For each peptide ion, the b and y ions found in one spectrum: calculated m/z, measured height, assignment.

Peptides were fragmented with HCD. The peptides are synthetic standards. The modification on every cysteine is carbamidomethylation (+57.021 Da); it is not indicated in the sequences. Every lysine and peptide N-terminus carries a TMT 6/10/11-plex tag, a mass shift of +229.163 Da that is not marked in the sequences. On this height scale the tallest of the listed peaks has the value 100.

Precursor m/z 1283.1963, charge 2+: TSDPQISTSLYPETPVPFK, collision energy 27
331.218	3	b1
376.276	14	y1
418.250	3	b2
533.277	100	b3
620.397	77	y3
719.465	2	y4
758.388	7	b5
816.518	28	y5
871.472	16	b6
917.566	12	y6
958.504	6	b7
1017.061	3	y16^2
1046.608	2	y7
1059.552	5	b8
1143.661	57	y8
1146.584	5	b9
1259.668	14	b10
1306.724	11	y9
1422.731	34	b11
1506.841	2	y11
1648.827	2	b13
1694.920	4	y13
1749.874	2	b14
1945.996	4	b16

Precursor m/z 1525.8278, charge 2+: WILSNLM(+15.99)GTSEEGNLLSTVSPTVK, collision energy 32
376.276	69	y1
416.250	31	b1
475.344	12	y2
529.334	46	b2
642.418	34	b3
673.445	95	y4
729.450	19	b4
760.477	100	y5
843.493	18	b5
859.545	16	y6
956.577	31	b6
960.593	18	y7
1047.625	38	y8
1103.612	12	b7
1160.709	14	y9
1261.681	7	b9
1273.793	8	y10

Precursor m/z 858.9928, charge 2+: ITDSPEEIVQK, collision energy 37
343.254	38	b1
376.276	38	y1
444.302	13	b2
504.334	44	y2
559.329	100	b3
603.403	34	y3
646.361	31	b4
716.487	15	y4
743.414	1	b5
845.529	8	y5
872.456	12	b6
974.572	4	y6
1001.499	34	b7
1071.625	20	y7
1114.583	17	b8
1158.657	22	y8
1213.651	10	b9
1273.684	4	y9
1341.710	5	b10
1374.731	11	y10

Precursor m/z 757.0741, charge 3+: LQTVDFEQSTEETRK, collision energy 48
266.692	3	y2^2
317.216	14	y3^2
343.254	100	b1
376.276	71	y1
381.737	4	y4^2
446.258	1	y5^2
471.313	69	b2
532.377	3	y2
572.361	39	b3
633.424	8	y3
671.429	8	b4
762.467	3	y4
786.456	54	b5
891.510	2	y5
933.524	5	b6
992.557	1	y6
1062.567	5	b7
1079.589	3	y7
1190.625	2	b8
1207.648	1	y8

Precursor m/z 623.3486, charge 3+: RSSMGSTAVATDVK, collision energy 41
237.155	1	b2^2
280.671	2	b3^2
374.702	6	b5^2
376.276	83	y1
386.271	7	b1
418.218	19	b6^2
468.742	87	b7^2
475.344	100	y2
504.261	91	b8^2
553.795	28	b9^2
560.335	1	b3
589.313	8	b10^2
590.371	46	y3
639.837	1	b11^2
691.419	48	y4
697.351	6	b12^2
748.397	6	b5
762.456	52	y5
835.429	10	b6
861.524	11	y6
932.561	3	y7
936.477	22	b7
1007.514	37	b8
1106.583	6	b9
1177.620	2	b10
1393.694	4	b12

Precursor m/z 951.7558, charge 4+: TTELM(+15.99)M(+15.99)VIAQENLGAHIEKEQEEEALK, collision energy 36
331.218	7	b1
376.276	56	y1
432.266	6	b2
489.360	23	y2
560.397	26	y3
561.308	36	b3
647.695	24	y12^3
674.392	64	b4
689.440	20	y4
728.076	6	y15^3
766.090	10	y16^3
781.445	19	y9^2
809.104	3	y17^3
818.482	20	y5
821.428	64	b5
845.967	42	y10^2
851.790	3	y18^3
875.469	12	y19^3
902.509	52	y11^2
910.480	3	b20^3
913.164	3	y20^3
946.187	7	y21^3
947.525	19	y6
968.463	38	b6
971.038	59	y12^2
1006.557	25	y13^2
1035.068	100	y14^2
1057.545	4	b17^2
1067.531	35	b7
1075.583	15	y7
1091.610	29	y15^2
1148.631	38	y16^2
1180.615	22	b8
1204.626	32	y8
1213.152	32	y17^2
1251.653	17	b9
1277.182	18	y18^2
1312.700	44	y19^2
1369.242	16	y20^2
1561.884	5	y9
1690.926	5	y10

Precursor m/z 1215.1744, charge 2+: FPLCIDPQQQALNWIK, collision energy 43
376.276	64	y1
377.239	100	b1
474.291	20	b2
489.360	33	y2
587.375	28	b3
675.439	21	y3
747.406	34	b4
789.482	16	y4
860.490	10	b5
902.566	8	y5
973.603	7	y6
975.517	64	b6
1072.570	1	b7
1101.662	3	y7
1200.628	6	b8
1229.720	1	y8
1328.687	2	b9
1454.832	2	y10
1456.746	1	b10

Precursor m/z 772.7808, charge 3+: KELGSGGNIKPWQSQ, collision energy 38
147.076	33	y1
234.108	31	y2
294.218	12	b1^2
358.739	54	b2^2
362.167	15	y3
415.281	24	b3^2
443.792	17	b4^2
487.308	16	b5^2
515.818	14	b6^2
544.329	31	b7^2
548.246	4	y4
587.428	15	b1
601.351	100	b8^2
645.299	41	y5
657.893	27	b9^2
716.471	17	b2
829.555	10	b3
836.522	81	b10^2
885.048	6	b11^2
886.576	10	b4
973.608	4	b5
978.088	7	b12^2
1002.557	16	y6
1030.630	4	b6
1042.117	6	b13^2
1085.633	6	b14^2
1087.651	5	b7
1201.694	24	b8
1314.778	14	b9

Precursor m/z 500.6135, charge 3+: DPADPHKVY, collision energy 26
345.197	4	b1
388.237	7	y4^2
431.716	1	b6^2
436.763	100	y5^2
578.322	2	y8^2
628.314	79	b4
638.407	10	y3
775.466	1	y4

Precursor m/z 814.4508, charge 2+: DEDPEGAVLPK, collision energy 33
345.197	19	b1
376.276	16	y1
473.328	100	y2
474.240	15	b2
586.413	17	y3
589.267	100	b3
685.481	4	y4
686.319	2	b4
756.518	2	y5
813.540	5	y6
815.362	6	b5
872.383	8	b6
943.421	19	b7
1039.635	14	y8
1042.489	15	b8
1155.573	9	b9

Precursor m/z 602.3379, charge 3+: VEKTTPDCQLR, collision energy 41
175.119	79	y1
288.203	7	y2
329.239	24	b1
394.690	2	y6^2
408.273	13	b3^2
416.262	5	y3
458.281	22	b2
458.797	19	b4^2
509.321	53	b5^2
576.292	100	y4
615.361	79	b7^2
691.319	7	y5
695.376	13	b8^2
738.888	23	y10^2
759.405	12	b9^2
788.372	34	y6
815.947	11	b10^2
889.420	9	y7
990.467	14	y8
1476.768	6	y10

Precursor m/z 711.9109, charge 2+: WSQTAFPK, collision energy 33
376.276	16	y1
416.250	34	b1
473.328	100	y2
503.282	15	b2
504.290	3	y7^2
620.397	24	y3
631.340	16	b3
691.434	17	y4
732.388	19	b4
792.482	17	y5
803.425	35	b5
920.540	8	y6
950.493	44	b6
1007.572	26	y7
1047.546	2	b7

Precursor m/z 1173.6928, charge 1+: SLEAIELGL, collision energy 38
317.202	36	b1
430.286	28	b2
559.329	100	b3
630.366	93	b4
743.450	38	b5
872.493	39	b6
985.577	5	b7
1042.598	2	b8